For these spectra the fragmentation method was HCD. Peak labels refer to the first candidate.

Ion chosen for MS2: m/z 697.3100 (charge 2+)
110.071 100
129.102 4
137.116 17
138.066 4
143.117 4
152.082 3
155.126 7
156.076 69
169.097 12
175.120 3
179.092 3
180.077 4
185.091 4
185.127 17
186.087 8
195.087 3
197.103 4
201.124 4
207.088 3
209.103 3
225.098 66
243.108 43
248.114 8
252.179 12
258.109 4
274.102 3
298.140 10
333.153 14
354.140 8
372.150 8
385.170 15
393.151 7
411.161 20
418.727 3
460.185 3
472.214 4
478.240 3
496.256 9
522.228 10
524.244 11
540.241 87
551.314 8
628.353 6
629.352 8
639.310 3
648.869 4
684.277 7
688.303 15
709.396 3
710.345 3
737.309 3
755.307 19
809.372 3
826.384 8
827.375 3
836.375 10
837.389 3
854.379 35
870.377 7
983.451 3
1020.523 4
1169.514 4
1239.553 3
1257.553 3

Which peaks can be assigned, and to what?
156.076 y1 +H; 243.108 y2 +S; 372.150 y3 +E; 540.241 y5 +PA; 639.310 y6 +V; 710.345 y7 +A; 870.377 y8 +C(cam); 983.451 y9 +I; 1169.514 y11 +AD; 225.098 b2 +HS; 411.161 b4 +AD; 524.244 b5 +I; 684.277 b6 +C(cam); 755.307 b7 +A; 854.379 b8 +V; 138.066 y1-H2O; 354.140 y3-H2O; 522.228 y5-H2O; 207.088 b2-H2O; 393.151 b4-H2O; 737.309 b7-H2O; 836.375 b8-H2O; 197.103 a2; 826.384 a8; 688.303 prec-H2O++; 169.097 internal PA; 274.102 internal SAD; 298.140 internal PAE; 385.170 internal PAES; 460.185 internal ADIC(cam); 110.071 immonium H

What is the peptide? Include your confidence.
1) HSADIC(cam)AVPAESH - very strong